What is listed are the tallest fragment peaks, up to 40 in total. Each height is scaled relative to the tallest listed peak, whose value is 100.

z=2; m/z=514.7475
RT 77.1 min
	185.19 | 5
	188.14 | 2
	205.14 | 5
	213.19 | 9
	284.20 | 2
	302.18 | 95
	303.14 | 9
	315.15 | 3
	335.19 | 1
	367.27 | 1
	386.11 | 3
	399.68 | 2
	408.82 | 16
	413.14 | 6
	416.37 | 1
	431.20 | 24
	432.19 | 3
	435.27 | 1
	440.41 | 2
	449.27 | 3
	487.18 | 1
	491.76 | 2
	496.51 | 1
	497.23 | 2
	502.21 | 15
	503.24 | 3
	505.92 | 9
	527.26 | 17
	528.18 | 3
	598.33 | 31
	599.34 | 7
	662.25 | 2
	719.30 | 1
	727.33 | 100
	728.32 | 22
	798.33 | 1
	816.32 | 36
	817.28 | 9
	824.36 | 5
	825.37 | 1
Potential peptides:
- VLPGC(+57.02)AEPW	99%
Chemical formula: C47H69N11O13S
Theoretical neutral mass: 1027.4797 Da
Share of listed intensity explained: 89%
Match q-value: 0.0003
Protein's organism: Homo sapiens
Measured neutral mass: 1027.480 Da
Order not fixed by the main ion series: V1-L2, P3-G4
Fragment ions: {"b7": 727.33, "y2": 302.18, "y7": 816.32, "b6": 598.33, "y3": 431.20, "b7 M+1": 728.32, "b5": 527.26, "y4": 502.21, "precursor-H2O++": 505.92, "y7 M+1": 817.28, "b2": 213.19, "b6 M+1": 599.34, "y3-H2O": 413.14, "y1": 205.14, "a2": 185.19, "b8": 824.36, "y4 M+1": 503.24, "y3 M+1": 432.19, "b5 M+1": 528.18, "y1-NH3": 188.14, "b8 M+1": 825.37, "b4": 367.27, "y7-H2O": 798.33}

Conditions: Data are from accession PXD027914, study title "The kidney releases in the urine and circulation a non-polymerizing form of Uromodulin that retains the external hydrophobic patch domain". Species of origin: Homo sapiens. Sample details: method: Orbitrap Fusion Lumos, chymotrypsin digest, CID. The proteins underwent chymotrypsin digestion. Fragment ions were generated by CID. Fragments were measured at unit resolution, so match them within 0.5 m/z.